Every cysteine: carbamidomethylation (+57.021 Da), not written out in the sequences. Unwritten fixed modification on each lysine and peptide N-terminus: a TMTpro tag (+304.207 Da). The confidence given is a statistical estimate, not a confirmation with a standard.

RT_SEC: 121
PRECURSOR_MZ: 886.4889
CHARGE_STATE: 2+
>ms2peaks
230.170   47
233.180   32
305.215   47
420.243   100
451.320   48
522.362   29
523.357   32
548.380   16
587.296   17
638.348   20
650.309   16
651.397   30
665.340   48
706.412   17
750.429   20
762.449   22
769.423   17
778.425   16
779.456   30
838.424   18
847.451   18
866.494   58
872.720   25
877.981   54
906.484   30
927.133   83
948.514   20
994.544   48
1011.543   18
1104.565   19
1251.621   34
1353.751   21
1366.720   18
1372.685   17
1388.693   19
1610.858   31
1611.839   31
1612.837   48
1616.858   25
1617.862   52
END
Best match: DSGTLQSQEAK
Estimated confidence: 0.99
Chemical formula: C62[13C]14H128N16[15N]4O27
Calculated mass: 1770.9609 Da
Precursor error: +1.3 ppm
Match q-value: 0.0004
Precursor neutral mass: 1770.963 Da
Residues whose order the peaks leave open: S2-T4
Peak identities: 305.215 cleaved tag | 420.243 b1 | 451.320 y1 | 522.362 y2 | 651.397 y3 | 665.340 b4 | 750.429 a5 | 778.425 b5 | 779.456 y4 | 866.494 y5 | 877.981 precursor-NH3²⁺ | 906.484 b6 | 994.544 y6

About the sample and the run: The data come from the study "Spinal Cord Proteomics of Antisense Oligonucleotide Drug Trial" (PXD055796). Species: Homo sapiens. Sample details: run type: fraction series; material: spinal cord tissue; extract: high-pH reversed-phase peptide fraction; fraction: 57. The proteins had been digested by trypsin. MS/MS on Orbitrap Astral, fragmentation by HCD.